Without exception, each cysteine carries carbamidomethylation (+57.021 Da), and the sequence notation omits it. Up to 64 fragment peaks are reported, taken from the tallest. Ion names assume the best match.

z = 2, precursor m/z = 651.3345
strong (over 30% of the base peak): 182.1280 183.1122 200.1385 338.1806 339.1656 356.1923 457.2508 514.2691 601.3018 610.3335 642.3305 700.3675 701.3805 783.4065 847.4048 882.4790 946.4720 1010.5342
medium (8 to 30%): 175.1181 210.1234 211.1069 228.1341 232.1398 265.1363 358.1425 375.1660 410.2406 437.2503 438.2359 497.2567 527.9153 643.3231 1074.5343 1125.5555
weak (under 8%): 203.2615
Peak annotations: [(175.1181, "y1"), (232.1398, "y2"), (457.2508, "y5"), (514.2691, "y6"), (601.3018, "y7"), (700.3675, "y8"), (847.4048, "y9"), (946.4720, "y10"), (1074.5343, "y11"), (228.1341, "b2"), (356.1923, "b3"), (783.4065, "y9-CH4SO"), (882.4790, "y10-CH4SO"), (1010.5342, "y11-CH4SO"), (210.1234, "b2-H2O"), (211.1069, "b2-NH3"), (338.1806, "b3-H2O"), (339.1656, "b3-NH3"), (437.2503, "b4-H2O"), (438.2359, "b4-NH3"), (200.1385, "a2"), (642.3305, "precursor-H2O++"), (375.1660, "int(QVM[+15.9949])")]
Candidate: QVQVM[+15.9949]VSGPGAGR (secure, 99%)
Chemical formula: C53H92N18O18S
Intensity explained: 78%
Backbone bonds with an ion: 9 of 12
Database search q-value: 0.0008
Precursor neutral mass: 1300.654 Da
Order taken from the database: Q1-V2, P9-A11

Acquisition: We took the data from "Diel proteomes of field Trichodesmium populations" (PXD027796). Experimental condition: organism: Trichodesmium; material: colonies of mixed morphology; setting: open ocean surface, subtropical Atlantic; extract: SDS protein extract, tryptic digest. Digestion: trypsin. Run on Q Exactive HF.